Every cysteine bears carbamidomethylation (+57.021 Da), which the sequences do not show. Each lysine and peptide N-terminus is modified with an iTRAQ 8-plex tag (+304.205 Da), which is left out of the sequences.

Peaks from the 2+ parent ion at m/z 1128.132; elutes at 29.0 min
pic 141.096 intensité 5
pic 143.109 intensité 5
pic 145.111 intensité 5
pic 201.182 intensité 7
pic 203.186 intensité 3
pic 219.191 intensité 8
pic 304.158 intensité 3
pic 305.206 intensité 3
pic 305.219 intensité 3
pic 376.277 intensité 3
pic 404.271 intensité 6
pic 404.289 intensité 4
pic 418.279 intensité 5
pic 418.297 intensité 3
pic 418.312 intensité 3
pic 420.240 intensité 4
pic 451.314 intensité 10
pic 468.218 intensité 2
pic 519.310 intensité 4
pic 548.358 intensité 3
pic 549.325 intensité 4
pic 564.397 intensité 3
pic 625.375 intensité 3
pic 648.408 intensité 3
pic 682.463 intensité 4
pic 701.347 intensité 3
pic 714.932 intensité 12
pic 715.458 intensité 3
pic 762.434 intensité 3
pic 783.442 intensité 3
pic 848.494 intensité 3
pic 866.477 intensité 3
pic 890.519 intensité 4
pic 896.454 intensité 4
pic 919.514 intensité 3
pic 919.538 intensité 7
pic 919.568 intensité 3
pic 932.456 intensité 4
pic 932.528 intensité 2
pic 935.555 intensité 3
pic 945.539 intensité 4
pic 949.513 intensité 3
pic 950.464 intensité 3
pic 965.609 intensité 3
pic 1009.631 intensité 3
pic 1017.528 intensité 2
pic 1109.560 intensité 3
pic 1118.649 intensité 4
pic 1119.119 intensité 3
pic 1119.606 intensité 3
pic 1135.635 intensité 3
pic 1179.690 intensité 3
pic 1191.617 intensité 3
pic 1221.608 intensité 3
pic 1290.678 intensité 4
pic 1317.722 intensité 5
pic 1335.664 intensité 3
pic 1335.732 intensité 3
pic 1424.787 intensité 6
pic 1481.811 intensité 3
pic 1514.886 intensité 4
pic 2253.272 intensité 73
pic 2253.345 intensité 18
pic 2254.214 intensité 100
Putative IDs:
  IMVNQADDVGGIISSK (probable, 90%)
Mods: only the fixed ones
Molecular formula: C83[13C]14H167N25[15N]2O31S
Monoisotopic mass: 2254.2452 Da
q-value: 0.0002
Residues whose order the peaks leave open: M2-V3, A6-D7, G10-I13
Peak annotations:
418.297 b1+
451.314 y1+
625.375 y3+
648.408 b3+
762.434 b4+
890.519 b5+
965.609 y7+
1119.119 precursor-H2O++
1119.606 precursor-NH3++
1179.690 y9+
1191.617 b8+
1290.678 b9+

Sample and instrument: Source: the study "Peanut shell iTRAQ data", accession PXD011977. This one is from Arachis hypogaea. The sample: run type: fraction series; material: shell; extract: high-pH reversed-phase peptide fraction; itraq channels: mixed treatment conditions. Proteins were proteolysed with trypsin. Acquired on TripleTOF 5600.